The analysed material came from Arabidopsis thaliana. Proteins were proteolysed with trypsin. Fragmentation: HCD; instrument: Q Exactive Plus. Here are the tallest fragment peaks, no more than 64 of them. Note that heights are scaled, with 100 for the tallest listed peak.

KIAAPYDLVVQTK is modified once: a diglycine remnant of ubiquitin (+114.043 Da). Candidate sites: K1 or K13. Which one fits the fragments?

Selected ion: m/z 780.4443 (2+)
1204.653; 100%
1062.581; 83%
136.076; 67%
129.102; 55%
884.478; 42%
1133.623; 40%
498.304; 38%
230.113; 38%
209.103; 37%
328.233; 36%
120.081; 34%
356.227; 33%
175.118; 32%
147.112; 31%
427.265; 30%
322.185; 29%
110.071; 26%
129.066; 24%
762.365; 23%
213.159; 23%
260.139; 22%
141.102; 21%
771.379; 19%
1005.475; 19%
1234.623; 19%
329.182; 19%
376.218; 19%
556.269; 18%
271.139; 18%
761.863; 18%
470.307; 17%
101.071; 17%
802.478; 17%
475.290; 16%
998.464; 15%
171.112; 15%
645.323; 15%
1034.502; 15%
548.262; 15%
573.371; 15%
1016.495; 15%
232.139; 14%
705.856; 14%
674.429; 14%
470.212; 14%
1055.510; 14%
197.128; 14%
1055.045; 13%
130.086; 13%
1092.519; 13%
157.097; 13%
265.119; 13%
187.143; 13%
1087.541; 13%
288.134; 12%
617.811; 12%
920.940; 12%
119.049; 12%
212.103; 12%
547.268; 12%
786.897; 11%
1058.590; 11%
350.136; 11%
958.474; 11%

y9 at 1062.581, y10 at 1133.623 and y11 at 1204.653 can be explained by K1 but not by K13. The modified site is K1, giving K[GG]IAAPYDLVVQTK.

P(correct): 99%
Interpreted peaks: 101.071 -> imm(Q), 129.102 -> y1-H2O, 130.086 -> y1-NH3, 136.076 -> imm(Y), 147.112 -> y1, 328.233 -> a2, 329.182 -> int(VQT), 356.227 -> b2, 376.218 -> y3, 427.265 -> b3, 470.307 -> a4, 475.290 -> y4, 498.304 -> b4, 802.478 -> y7, 1062.581 -> y9, 1133.623 -> y10, 1204.653 -> y11